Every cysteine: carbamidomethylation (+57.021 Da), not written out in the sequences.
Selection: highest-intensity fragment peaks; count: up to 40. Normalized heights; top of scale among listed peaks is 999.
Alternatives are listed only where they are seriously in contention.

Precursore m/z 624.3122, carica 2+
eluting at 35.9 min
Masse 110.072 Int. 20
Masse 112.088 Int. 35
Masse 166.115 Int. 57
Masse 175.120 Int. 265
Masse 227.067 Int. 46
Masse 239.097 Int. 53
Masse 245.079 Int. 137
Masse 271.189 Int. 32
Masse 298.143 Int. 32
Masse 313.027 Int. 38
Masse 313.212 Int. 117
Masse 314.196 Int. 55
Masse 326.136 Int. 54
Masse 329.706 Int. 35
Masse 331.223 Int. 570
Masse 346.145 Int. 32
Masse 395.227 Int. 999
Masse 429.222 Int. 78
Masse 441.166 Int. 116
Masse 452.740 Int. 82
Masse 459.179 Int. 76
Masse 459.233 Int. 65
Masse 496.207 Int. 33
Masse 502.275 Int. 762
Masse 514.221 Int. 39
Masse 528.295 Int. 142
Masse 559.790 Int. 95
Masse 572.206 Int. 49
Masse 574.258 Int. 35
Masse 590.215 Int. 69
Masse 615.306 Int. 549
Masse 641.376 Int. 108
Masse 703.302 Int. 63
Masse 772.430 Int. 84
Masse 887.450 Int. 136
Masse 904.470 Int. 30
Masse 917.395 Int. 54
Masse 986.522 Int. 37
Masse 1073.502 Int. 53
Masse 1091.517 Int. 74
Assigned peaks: 395.227 -> y6++ | 502.275 -> y8++ | 331.223 -> y2 | 615.306 -> prec-H2O++ | 175.120 -> y1 | 528.295 -> y4-NH3 | 245.079 -> b2 | 887.450 -> y7-NH3 | 313.212 -> y2-H2O | 441.166 -> b4-H2O | 641.376 -> y5-NH3 | 559.790 -> y9++ | 452.740 -> y7++ | 429.222 -> y3-NH3 | 459.179 -> b4 | 590.215 -> b5 | 459.233 -> internal VDML | 703.302 -> b6 | 314.196 -> y2-NH3 | 917.395 -> b8 | 326.136 -> b3-H2O | 1073.502 -> b9 | 572.206 -> b5-H2O | 227.067 -> b2-H2O | 986.522 -> y8-NH3 | 112.088 -> immonium R-NH3 | 329.706 -> y5++ | 346.145 -> internal VDM | 904.470 -> y7
Candidate sequences:
#1 EDVDMLVDRR, 99%
Modified residues: none | Molecular formula: C50H86N16O19S | Calculated monoisotopic mass: 1246.5976 Da | Matched intensity: 91% | Cleavages seen: 8 of 9 | From protein: Protein tyrosine phosphatase domain-containing protein 1 (PTPDC1, A2A3K4) | Residues: 658-667 | Protein's organism: Homo sapiens | Order not shown by the fragments: V7-D8

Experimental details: Organism of origin: Homo sapiens. The digesting enzyme was trypsin. Fragmentation = HCD.